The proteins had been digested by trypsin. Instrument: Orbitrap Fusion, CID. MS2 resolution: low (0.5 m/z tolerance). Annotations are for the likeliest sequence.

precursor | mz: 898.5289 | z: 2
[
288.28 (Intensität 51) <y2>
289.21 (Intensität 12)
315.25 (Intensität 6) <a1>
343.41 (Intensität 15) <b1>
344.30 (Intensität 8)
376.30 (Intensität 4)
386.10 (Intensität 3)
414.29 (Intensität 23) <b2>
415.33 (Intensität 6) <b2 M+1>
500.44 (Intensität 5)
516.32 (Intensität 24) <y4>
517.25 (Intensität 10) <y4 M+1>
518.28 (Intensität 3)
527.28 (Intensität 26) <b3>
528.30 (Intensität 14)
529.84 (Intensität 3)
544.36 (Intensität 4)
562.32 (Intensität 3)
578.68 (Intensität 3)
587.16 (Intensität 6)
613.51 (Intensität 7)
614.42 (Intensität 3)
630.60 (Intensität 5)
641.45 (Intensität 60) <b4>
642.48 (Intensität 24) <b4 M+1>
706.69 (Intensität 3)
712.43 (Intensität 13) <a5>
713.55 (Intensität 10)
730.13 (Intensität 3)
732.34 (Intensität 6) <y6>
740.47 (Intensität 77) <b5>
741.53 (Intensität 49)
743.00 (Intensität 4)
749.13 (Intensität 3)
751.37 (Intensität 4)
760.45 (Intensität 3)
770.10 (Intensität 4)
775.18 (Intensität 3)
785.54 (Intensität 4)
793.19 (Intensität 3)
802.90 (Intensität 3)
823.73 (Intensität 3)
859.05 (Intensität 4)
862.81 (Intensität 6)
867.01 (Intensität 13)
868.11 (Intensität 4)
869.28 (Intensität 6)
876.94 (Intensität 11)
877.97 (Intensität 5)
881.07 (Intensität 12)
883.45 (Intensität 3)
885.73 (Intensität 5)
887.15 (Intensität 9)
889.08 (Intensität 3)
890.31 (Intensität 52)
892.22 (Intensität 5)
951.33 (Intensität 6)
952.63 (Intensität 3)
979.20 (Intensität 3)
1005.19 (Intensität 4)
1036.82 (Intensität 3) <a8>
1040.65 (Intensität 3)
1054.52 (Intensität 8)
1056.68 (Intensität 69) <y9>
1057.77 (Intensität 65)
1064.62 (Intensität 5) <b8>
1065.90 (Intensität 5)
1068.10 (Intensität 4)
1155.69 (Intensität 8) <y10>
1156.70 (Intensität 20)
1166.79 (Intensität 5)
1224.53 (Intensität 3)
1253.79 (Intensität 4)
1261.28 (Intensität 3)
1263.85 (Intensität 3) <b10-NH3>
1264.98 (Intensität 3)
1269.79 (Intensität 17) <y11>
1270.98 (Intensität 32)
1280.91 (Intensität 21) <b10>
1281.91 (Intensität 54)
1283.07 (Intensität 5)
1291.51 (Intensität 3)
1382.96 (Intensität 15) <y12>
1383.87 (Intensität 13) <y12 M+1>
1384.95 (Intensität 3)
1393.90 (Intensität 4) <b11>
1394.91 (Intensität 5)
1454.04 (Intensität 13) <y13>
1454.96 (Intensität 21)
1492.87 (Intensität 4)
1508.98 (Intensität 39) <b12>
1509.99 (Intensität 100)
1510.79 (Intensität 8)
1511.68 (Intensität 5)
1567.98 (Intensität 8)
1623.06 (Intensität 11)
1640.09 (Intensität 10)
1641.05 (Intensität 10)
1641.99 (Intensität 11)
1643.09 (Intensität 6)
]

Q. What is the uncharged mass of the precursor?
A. The value is 1795.043 Da, the product of (m/z − 1.00728) and 2.

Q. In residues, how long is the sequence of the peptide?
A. Length: 14 residues.

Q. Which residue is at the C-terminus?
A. It is arginine (R).

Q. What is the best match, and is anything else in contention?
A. [TMT6plex]-LALNVPNLTDIDLR (99%)

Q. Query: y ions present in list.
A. y2, y4, y6, y9, y10, y11, y12 and y13.